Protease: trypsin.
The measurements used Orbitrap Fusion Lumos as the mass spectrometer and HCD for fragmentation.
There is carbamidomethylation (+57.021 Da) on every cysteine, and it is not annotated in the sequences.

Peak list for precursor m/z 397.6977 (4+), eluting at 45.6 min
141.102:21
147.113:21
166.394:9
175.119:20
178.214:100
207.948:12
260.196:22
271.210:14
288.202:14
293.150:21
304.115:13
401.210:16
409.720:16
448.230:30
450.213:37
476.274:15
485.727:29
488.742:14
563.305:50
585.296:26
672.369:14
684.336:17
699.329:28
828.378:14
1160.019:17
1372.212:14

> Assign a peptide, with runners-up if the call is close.
FDK(gg)LAAENHCLR [near certain]

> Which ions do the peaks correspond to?
450.213,y7 2+
448.230,y3
485.727,y8 2+
699.329,y5
585.296,y4
293.150,y4 2+
175.119,y1
288.202,y2
828.378,y6